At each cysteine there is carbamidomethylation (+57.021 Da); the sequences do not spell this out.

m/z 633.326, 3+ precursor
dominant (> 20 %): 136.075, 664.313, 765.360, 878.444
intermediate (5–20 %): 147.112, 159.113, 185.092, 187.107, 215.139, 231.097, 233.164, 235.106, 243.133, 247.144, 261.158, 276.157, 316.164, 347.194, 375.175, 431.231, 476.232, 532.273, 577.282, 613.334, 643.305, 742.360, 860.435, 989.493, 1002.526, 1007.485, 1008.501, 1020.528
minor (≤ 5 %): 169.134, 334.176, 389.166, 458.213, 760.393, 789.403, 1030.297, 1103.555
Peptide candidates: {"VSFLTTELELTSTEAEK": 0.99}
Molecular formula: C83H136N18O32 | Matched intensity: 78%
Ion assignments: 147.112: y1 | 276.157: y2 | 347.194: y3 | 476.232: y4 | 577.282: y5 | 664.313: y6 | 765.360: y7 | 878.444: y8 | 1007.485: y9 | 187.107: b2 | 334.176: b3 | 1020.528: b9 | 860.435: y8-H2O | 1103.555: y10-NH3 | 316.164: b3-H2O | 760.393: b7-H2O | 159.113: a2 | 215.139: internal LT | 231.097: internal TE | 233.164: internal FL-CO | 235.106: internal SF | 243.133: internal EL | 261.158: internal FL | 389.166: internal STEA

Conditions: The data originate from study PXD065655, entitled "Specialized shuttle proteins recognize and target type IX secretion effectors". Species: Flavobacterium johnsoniae. Conditions of this sample: strain: CJ1827 (streptomycin-resistant derivative of ATCC 17061); material: cell lysate; medium: Casitone Yeast Extract (CYE); extract: anti-GFP co-immunoprecipitation after DSSO cross-linking. Proteins were digested with trypsin. What were the spectra measured on? Q Exactive Plus. The software merged each recognised isotope cluster into one peak at charge 1.